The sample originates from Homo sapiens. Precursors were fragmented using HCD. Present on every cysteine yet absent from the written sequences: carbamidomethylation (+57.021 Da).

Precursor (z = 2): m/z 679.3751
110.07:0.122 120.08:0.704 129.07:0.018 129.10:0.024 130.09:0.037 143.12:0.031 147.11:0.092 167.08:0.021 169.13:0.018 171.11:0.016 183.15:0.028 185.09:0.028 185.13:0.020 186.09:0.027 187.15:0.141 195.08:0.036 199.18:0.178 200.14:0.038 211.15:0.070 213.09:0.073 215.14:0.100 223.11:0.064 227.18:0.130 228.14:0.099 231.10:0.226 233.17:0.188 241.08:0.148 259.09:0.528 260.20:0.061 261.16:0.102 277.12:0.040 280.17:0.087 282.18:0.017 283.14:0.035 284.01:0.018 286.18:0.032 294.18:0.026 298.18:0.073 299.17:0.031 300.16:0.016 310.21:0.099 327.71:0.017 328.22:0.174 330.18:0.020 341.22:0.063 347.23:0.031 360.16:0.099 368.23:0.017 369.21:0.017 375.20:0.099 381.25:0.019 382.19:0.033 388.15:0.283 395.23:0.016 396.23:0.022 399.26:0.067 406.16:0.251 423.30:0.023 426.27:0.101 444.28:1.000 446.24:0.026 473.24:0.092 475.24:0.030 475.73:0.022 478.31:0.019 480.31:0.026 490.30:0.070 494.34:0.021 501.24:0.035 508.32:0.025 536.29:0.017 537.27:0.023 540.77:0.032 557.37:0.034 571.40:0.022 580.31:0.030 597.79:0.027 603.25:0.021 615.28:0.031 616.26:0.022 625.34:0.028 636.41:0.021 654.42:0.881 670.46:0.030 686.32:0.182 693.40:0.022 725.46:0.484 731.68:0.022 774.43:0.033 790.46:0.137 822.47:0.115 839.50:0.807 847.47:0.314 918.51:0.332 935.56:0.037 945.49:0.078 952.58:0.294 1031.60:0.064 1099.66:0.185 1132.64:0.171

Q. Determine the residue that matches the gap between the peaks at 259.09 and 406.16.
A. The separation is 147.07, consistent with phenylalanine (F) at residue mass 147.07.

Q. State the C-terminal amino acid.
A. The residue is lysine (K).

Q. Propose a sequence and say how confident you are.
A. EEFLNAPLPSIK
Posterior probability: 99%

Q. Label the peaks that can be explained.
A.
120.08	F immonium
129.10	y1-H2O
130.09	y1-NH3
147.11	y1
167.08	internal PS-H2O
183.15	internal PL-CO
185.09	internal PS
186.09	internal NA
200.14	internal LN-CO
211.15	internal PL
228.14	internal LN
231.10	a2
233.17	internal FL-CO
241.08	b2-H2O
259.09	b2
260.20	y2
261.16	internal FL
277.12	internal EF
280.17	internal LPS-H2O
282.18	internal APL
283.14	internal NAP
298.18	internal LPS
299.17	internal LNA
327.71	y6 2+
347.23	y3
375.20	internal FLN
388.15	b3-H2O
396.23	internal LNAP
406.16	b3
426.27	y4-H2O
444.28	y4
446.24	internal FLNA
501.24	b4-H2O
508.32	internal PLPSI
557.37	y5
615.28	b5-H2O
616.26	b5-NH3
636.41	y6-H2O
654.42	y6
686.32	b6-H2O
725.46	y7
822.47	y8-NH3
839.50	y8
935.56	y9-NH3
952.58	y9
1099.66	y10

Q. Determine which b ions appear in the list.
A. b2 and b3.

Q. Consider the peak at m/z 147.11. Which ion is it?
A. Peak m/z 147.11 -> y1: the last residue (K), charge 1+.

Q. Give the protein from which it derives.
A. Gamma-tubulin complex component 5 (TUBGCP5, Q96RT8), residues 89 to 100.